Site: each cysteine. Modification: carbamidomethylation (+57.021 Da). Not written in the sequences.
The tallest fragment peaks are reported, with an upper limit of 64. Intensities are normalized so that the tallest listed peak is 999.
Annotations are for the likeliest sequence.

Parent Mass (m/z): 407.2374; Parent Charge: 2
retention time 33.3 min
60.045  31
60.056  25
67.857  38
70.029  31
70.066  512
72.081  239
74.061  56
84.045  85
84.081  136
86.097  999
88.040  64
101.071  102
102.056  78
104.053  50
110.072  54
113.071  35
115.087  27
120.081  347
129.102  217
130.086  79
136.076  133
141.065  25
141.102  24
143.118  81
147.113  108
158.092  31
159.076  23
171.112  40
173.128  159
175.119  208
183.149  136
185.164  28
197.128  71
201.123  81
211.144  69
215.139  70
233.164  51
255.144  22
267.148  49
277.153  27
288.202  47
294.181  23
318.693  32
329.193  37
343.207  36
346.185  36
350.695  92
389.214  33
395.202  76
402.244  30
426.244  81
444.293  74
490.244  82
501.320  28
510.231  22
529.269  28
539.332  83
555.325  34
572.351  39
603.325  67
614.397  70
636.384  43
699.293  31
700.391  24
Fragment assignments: y1 175.119, y3 343.207, y4 490.244, y5 603.325, y6 700.391, y6^2+ 350.695, b2 211.144, y1-NH3 158.092, y2-NH3 255.144, y4-CH4SO 426.244, y5-CH4SO 539.332, y6-CH4SO 636.384, y6-CH4SO^2+ 318.693, a2 183.149, imm. P 70.066, imm. L/I 86.097, imm. M 104.053
Proposed peptides:
* LPLM[Oxidation]APR - 98%
Modifications: oxidation on M4
Formula: C36H64N10O9S
Calculated mass: 812.4578 Da
Mass error: +2.9 ppm
Explained intensity: 44%
Cleavages seen: 5 of 6
Neutral mass: 812.460 Da

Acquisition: The digest was prepared with trypsin. The instrument was Q Exactive, and the fragmentation method was HCD.